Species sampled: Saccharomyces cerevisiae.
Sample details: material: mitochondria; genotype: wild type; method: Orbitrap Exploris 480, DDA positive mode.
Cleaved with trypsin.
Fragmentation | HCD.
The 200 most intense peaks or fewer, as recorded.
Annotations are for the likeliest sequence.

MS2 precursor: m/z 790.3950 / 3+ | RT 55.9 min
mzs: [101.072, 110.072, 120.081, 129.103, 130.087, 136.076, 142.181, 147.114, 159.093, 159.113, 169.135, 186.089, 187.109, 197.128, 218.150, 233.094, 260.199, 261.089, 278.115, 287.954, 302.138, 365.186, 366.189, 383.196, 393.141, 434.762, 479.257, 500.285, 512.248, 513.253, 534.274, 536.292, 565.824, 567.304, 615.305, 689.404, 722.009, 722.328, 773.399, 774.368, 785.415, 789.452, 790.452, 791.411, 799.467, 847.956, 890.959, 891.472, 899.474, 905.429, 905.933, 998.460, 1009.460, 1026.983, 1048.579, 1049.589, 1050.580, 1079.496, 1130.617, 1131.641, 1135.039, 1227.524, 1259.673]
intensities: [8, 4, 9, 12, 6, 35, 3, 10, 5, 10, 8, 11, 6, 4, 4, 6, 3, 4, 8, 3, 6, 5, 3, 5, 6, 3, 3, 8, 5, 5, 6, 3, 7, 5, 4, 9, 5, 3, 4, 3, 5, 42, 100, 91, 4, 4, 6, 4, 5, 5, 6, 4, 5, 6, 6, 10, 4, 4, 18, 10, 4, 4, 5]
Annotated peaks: y(1) +K 147.114, y(2) +A 218.150, y(4) +FN 479.257, y(6) +PI 689.404, y(10) 1130.617, y(10)²⁺ 565.824, y(11) +E 1259.673, y(16)²⁺ 890.959, b(2) +YN 278.115, b(3) +D 393.141, y(1)-H2O 129.103, y(1)-NH3 130.087, b(2)-NH3 261.089, F immonium 120.081, Y immonium 136.076
Possible sequences:
1. YNDPVSSLSFEPSEKPIFNAK, 90%
PTMs: none | Formula: C108H161N25O35 | Calculated monoisotopic mass: 2368.1587 Da | Matched intensity: 23% | Bonds covered: 9 of 20 | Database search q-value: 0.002 | Protein's organism: Saccharomyces cerevisiae | Cleavage: one end was not made by the enzyme | Order not fixed by the main ion series: Y1-N2, P4-V5, S6-F10, P12-K15, P16-I17, F18-N19